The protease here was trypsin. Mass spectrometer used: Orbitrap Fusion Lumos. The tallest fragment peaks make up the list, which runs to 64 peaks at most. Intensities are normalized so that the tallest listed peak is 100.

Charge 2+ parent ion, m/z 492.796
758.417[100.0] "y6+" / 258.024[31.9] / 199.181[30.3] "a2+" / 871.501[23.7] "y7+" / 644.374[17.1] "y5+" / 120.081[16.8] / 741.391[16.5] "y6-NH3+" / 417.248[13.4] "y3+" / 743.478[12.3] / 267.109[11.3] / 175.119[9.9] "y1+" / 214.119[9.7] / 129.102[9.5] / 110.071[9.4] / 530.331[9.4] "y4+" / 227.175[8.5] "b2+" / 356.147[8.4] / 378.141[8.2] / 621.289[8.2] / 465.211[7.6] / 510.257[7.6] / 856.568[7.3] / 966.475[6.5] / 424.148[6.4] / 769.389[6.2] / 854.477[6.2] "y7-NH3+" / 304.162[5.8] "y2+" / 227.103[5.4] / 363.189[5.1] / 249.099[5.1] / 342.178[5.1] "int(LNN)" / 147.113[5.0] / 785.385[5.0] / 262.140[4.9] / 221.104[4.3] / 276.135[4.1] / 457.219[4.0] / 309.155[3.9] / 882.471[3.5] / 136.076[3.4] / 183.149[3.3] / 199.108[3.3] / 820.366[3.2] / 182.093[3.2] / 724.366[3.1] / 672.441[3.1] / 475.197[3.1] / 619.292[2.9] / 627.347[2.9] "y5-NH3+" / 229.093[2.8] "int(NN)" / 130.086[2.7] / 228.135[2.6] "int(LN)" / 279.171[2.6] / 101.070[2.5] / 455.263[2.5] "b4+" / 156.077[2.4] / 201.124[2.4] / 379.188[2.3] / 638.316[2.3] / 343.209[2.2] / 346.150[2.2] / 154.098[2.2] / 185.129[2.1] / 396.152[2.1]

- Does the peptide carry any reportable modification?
  Modifications to report: none.

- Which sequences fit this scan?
  LLNNLLER
Chance of being right: 99%

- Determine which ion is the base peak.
  m/z 758.417 is due to y6+, that is, the last 6 residues (NNLLER), charge 1+.

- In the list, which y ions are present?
  y1, y2, y3, y4, y5, y6 and y7.

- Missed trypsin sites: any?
  It has none.